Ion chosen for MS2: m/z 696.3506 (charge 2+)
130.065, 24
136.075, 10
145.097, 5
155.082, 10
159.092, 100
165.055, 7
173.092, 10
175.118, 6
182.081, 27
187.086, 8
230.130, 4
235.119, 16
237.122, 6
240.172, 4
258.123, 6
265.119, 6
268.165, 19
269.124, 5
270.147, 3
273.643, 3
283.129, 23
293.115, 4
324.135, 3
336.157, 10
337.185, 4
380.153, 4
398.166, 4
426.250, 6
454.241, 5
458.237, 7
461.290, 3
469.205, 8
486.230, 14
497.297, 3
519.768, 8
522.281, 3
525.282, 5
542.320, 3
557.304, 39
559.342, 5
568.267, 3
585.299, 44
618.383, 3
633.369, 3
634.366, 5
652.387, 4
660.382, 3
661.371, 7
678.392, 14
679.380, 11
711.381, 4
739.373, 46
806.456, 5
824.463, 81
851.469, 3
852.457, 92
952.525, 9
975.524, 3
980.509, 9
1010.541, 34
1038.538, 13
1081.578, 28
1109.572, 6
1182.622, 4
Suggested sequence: EREAVPGLWATY - firm, 98%
Modifications: none
Formula: C64H94N16O19
Monoisotopic mass: 1390.6881 Da
Precursor mass error: -1.1 ppm
Bond coverage: 7 of 11
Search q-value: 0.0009
Source protein: NUDIX domain-containing protein (JK351_12485, A0A8T5C3S2)
Precursor neutral mass: 1390.687 Da
Peptide ends: one end was not made by the enzyme
Order taken from the database: E1-A4, P6-G7
Annotation:
| m/z | ion |
|---|---|
| 182.08 | y1 |
| 283.13 | y2 |
| 486.23 | b4 |
| 585.30 | b5 |
| 739.37 | b7 |
| 852.46 | b8 |
| 1038.54 | b9 |
| 519.77 | b9^2 |
| 1109.57 | b10 |
| 265.12 | y2-H2O |
| 336.16 | y3-H2O |
| 269.12 | b2-NH3 |
| 398.17 | b3-NH3 |
| 469.21 | b4-NH3 |
| 568.27 | b5-NH3 |
| 458.24 | a4 |
| 557.30 | a5 |
| 711.38 | a7 |
| 824.46 | a8 |
| 1010.54 | a9 |
| 1081.58 | a10 |
| 145.10 | internal AT-CO |
| 155.08 | internal PG |
| 173.09 | internal AT |
| 230.13 | internal WA-CO |
| 258.12 | internal WA |
| 268.17 | internal AVP |
| 454.24 | internal PGLW |
| 525.28 | internal PGLWA |
| 136.08 | imm Y |
| 159.09 | imm W |

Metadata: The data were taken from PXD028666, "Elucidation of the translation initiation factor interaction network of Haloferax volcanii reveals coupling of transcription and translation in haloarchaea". This sample is of Haloferax volcanii origin. Sample conditions: material: cytoplasmic extract, nickel affinity eluate; extract: His6-tag co-affinity isolation, tryptic digest. The digest was prepared with trypsin. Instrument used: LTQ Orbitrap Velos. Fragmentation used: HCD.